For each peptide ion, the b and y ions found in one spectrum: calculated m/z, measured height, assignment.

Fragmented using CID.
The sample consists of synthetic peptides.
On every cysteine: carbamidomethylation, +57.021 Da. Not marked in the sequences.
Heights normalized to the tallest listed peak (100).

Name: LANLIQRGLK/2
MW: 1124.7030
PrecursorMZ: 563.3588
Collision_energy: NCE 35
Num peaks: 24
185.128 8 b2
260.197 3 y2
299.171 41 b3
301.193 1 y5 2+
317.218 11 y3
357.735 2 y6 2+
405.253 1 b7 2+
412.255 26 b4
414.277 7 y7 2+
433.764 4 b8 2+
471.298 100 y8 2+
473.319 24 y4
490.306 3 b9 2+
506.817 52 y9 2+
525.340 9 b5
601.378 60 y5
653.398 2 b6
714.462 98 y6
809.499 18 b7
827.546 27 y7
866.521 17 b8
941.589 22 y8
979.605 71 b9
1012.626 3 y9

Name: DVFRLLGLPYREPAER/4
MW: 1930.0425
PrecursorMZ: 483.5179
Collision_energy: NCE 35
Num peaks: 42
175.119 1 y1
188.103 1 y3 2+
215.103 4 b2
236.629 1 y4 2+
253.137 1 y6 3+
301.151 1 y5 2+
304.162 1 y2
307.491 1 y7 3+
316.182 1 b5 2+
339.842 18 y8 3+
362.171 1 b3
375.199 1 y3
377.537 1 y9 3+
379.201 1 y6 2+
396.544 1 y10 3+
401.235 3 b7 2+
444.259 12 b11 3+
472.251 3 y4
487.273 1 b12 3+
506.303 1 b9 2+
509.259 40 y8 2+
518.272 1 b4
519.624 1 b13 3+
523.967 1 y13 3+
565.801 2 y9 2+
572.990 100 y14 3+
586.318 1 b15 3+
594.312 16 y10 2+
601.294 1 y5
631.356 3 b5
707.396 1 y12 2+
730.406 1 b12 2+
744.440 1 b6
757.395 1 y6
785.447 1 y13 2+
801.462 4 b7
814.451 1 b14 2+
858.981 1 y14 2+
908.515 1 y15 2+
914.546 2 b8
1017.511 1 y8
1187.617 1 y10

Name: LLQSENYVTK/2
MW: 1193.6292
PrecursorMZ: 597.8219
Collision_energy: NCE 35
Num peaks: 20
227.175 18 b2
248.160 11 y2
347.229 9 y3
355.234 16 b3
377.193 1 y6 2+
420.709 1 y7 2+
442.266 6 b4
484.738 100 y8 2+
510.292 8 y4
541.280 16 y9 2+
571.309 7 b5
624.335 16 y5
685.352 3 b6
753.378 13 y6
840.410 78 y7
848.415 4 b7
947.483 8 b8
968.468 68 y8
1048.531 6 b9
1081.552 3 y9

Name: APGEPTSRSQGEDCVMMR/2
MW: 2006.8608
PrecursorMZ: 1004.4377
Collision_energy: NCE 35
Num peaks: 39
355.161 1 b4
437.200 2 y3
442.217 1 b9 2+
452.214 1 b5
506.246 1 b10 2+
536.268 1 y4
553.262 1 b6
563.228 1 y9 2+
640.294 1 b7
684.794 2 y11 2+
696.299 96 y5
728.310 3 y12 2+
736.807 2 b14 2+
786.341 1 b15 2+
796.395 7 b8
811.326 17 y6
827.361 93 y14 2+
851.862 2 b16 2+
883.427 8 b9
891.882 9 y15 2+
917.382 2 b17 2+
920.393 100 y16 2+
940.369 5 y7
968.919 7 y17 2+
997.390 3 y8
1011.485 1 b10
1068.507 2 b11
1125.449 3 y9
1197.549 14 b12
1212.481 15 y10
1312.576 74 b13
1368.582 1 y11
1455.614 1 y12
1472.607 1 b14
1556.661 1 y13
1571.675 3 b15
1702.716 2 b16
1833.756 5 b17
1839.778 1 y16

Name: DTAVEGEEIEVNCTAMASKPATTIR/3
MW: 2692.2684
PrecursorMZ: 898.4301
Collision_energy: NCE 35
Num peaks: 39
288.119 6 b3
288.203 6 y2
387.187 14 b4
389.251 2 y3
437.261 2 y8 2+
472.780 6 y9 2+
490.298 1 y4
516.230 16 b5
538.300 2 y10 2+
561.336 1 y5
573.251 5 b6
624.342 2 y12 2+
658.388 8 y6
702.294 16 b7
704.358 12 y13 2+
761.379 47 y14 2+
786.483 2 y7
810.913 43 y15 2+
831.337 17 b8
873.515 2 y8
875.435 100 y16 2+
931.977 73 y17 2+
944.421 21 b9
944.552 21 y9
1066.977 1 b20 2+
1073.463 11 b10
1075.593 2 y10
1102.496 1 b21 2+
1153.020 1 b22 2+
1172.532 12 b11
1247.678 1 y12
1260.086 1 b24 2+
1286.575 3 b12
1547.653 1 b14
1618.690 1 b15
1620.820 1 y15
1749.731 1 b16
1749.862 1 y16
1820.768 1 b17

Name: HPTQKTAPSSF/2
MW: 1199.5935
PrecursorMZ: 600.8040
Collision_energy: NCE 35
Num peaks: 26
235.119 18 b2
253.118 1 y2
296.664 1 b5 2+
336.167 1 b3
340.150 1 y3
347.188 1 b6 2+
369.195 1 y7 2+
433.224 1 y8 2+
437.203 7 y4
464.225 1 b4
474.749 1 b9 2+
483.748 1 y9 2+
508.240 2 y5
518.265 2 b10 2+
532.275 21 y10 2+
592.320 100 b5
609.288 1 y6
693.368 1 b6
737.383 1 y7
764.405 4 b7
861.458 1 b8
865.441 2 y8
948.490 6 b9
966.489 13 y9
1035.522 1 b10
1063.542 4 y10

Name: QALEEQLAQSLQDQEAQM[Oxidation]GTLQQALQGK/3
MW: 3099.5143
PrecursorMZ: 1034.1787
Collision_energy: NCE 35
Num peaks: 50
313.187 3 b3
332.193 22 y3
386.719 1 y7 2+
442.230 6 b4
443.261 4 y8 2+
445.277 24 y4
493.785 1 y9 2+
516.314 27 y5
522.296 2 y10 2+
571.272 10 b5
595.814 10 y11 2+
644.373 35 y6
659.843 20 y12 2+
695.361 27 y13 2+
699.331 17 b6
759.883 9 y14 2+
772.431 68 y7
812.415 40 b7
823.912 8 y15 2+
881.425 48 y16 2+
883.452 56 b8
885.515 41 y8
945.455 67 y17 2+
986.563 20 y9
1001.997 62 y18 2+
1011.511 100 b9
1043.584 51 y10
1045.513 11 y19 2+
1098.543 22 b10
1109.542 71 y20 2+
1190.620 37 y11
1201.603 15 y22 2+
1211.627 30 b11
1265.632 18 y23 2+
1318.678 24 y12
1330.153 33 y24 2+
1339.685 35 b12
1389.715 18 y13
1394.675 15 y25 2+
1451.217 6 y26 2+
1454.712 16 b13
1486.735 2 y27 2+
1518.758 8 y14
1582.771 15 b14
1646.817 5 y15
1711.813 23 b15
1761.844 2 y16
1782.850 16 b16
1889.902 2 y17
1910.909 10 b17

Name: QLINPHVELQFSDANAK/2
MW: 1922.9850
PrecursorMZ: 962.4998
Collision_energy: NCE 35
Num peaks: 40
332.193 5 y3
355.234 5 b3
403.230 42 y4
440.712 1 y8 2+
466.253 1 b8 2+
469.277 12 b4
497.254 1 y9 2+
518.257 11 y5
566.330 3 b5
605.289 20 y6
611.309 1 y11 2+
660.359 1 b11 2+
679.839 46 y12 2+
703.389 9 b6
728.365 91 y13 2+
752.357 37 y7
761.388 1 b13 2+
785.386 87 y14 2+
802.457 25 b7
841.928 32 y15 2+
880.416 45 y8
889.447 23 b16 2+
898.471 17 y16 2+
931.500 17 b8
993.500 22 y9
1044.584 5 b9
1122.543 100 y10
1172.642 6 b10
1221.611 37 y11
1319.711 7 b11
1358.670 13 y12
1406.743 4 b12
1455.723 86 y13
1521.770 11 b13
1569.766 23 y14
1592.807 4 b14
1682.850 4 y15
1706.850 1 b15
1777.887 1 b16
1795.934 1 y16